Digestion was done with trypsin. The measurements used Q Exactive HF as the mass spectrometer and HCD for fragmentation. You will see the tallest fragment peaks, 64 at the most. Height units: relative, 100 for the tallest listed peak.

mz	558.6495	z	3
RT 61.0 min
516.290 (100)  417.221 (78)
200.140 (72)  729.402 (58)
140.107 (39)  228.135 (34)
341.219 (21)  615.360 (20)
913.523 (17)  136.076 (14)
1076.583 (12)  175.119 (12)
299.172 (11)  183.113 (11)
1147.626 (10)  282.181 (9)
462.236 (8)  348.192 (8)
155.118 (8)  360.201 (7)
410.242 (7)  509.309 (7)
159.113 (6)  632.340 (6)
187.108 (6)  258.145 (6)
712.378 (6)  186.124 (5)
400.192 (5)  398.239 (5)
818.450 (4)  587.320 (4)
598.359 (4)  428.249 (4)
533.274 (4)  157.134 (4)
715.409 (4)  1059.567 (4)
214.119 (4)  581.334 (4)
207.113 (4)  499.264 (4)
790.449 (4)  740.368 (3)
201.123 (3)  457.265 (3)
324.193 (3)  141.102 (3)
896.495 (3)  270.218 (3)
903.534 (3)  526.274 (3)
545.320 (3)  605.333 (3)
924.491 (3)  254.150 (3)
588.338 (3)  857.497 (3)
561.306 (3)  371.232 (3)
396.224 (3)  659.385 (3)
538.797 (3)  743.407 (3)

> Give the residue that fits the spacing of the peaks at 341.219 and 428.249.
The gap comes to 87.030. The residue that fits is serine (S), residue mass 87.032.

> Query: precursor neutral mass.
1672.927 Da = 3 × (m/z − 1.00728).

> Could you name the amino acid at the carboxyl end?
Arginine, i.e. R.

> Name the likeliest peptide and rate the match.
NLLSVAYK[+56.0262]NVVGGQR
Confidence in the match: strong, 90%
Other contenders: none found

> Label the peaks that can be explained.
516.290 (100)[y5]  417.221 (78)[y4]
200.140 (72)[a2]  729.402 (58)[y7]
140.107 (39)[unknown]  228.135 (34)[b2]
341.219 (21)[b3]  615.360 (20)[y6]
913.523 (17)[y8]  136.076 (14)[imm Y]
1076.583 (12)[y9]  175.119 (12)[y1]
299.172 (11)[int(K[+56.0262]N)]  183.113 (11)[int(LS-18)]
1147.626 (10)[y10]  282.181 (9)[unknown]
462.236 (8)[int(YK[+56.0262]N)]  348.192 (8)[int(YK[+56.0262])]
155.118 (8)[unknown]  360.201 (7)[y3]
410.242 (7)[b4-18]  509.309 (7)[b5-18]
159.113 (6)[int(SV-28)]  632.340 (6)[unknown]
187.108 (6)[int(SV)]  258.145 (6)[int(SVA)]
712.378 (6)[y7-17]  186.124 (5)[int(NV-28)]
400.192 (5)[y4-17]  398.239 (5)[int(K[+56.0262]NV)]
818.450 (4)[unknown]  587.320 (4)[unknown]
598.359 (4)[b6]  428.249 (4)[b4]
533.274 (4)[int(AYK[+56.0262]N)]  157.134 (4)[unknown]
715.409 (4)[unknown]  1059.567 (4)[unknown]
214.119 (4)[int(NV)]  581.334 (4)[b6-17]
207.113 (4)[unknown]  499.264 (4)[y5-17]
790.449 (4)[unknown]  740.368 (3)[unknown]
201.123 (3)[int(LS)]  457.265 (3)[y8(2+)]
324.193 (3)[b3-17]  141.102 (3)[unknown]
896.495 (3)[y8-17]  270.218 (3)[unknown]
903.534 (3)[unknown]  526.274 (3)[unknown]
545.320 (3)[unknown]  605.333 (3)[unknown]
924.491 (3)[unknown]  254.150 (3)[unknown]
588.338 (3)[unknown]  857.497 (3)[unknown]
561.306 (3)[int(YK[+56.0262]NV)]  371.232 (3)[int(LSVA)]
396.224 (3)[unknown]  659.385 (3)[unknown]
538.797 (3)[y9(2+)]  743.407 (3)[b7-18]

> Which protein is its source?
14-3-3 protein sigma (SFN, P31947), residues 42 to 56.

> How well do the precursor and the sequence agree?
By calculation the m/z is 558.6493, which means an error of +0.4 ppm.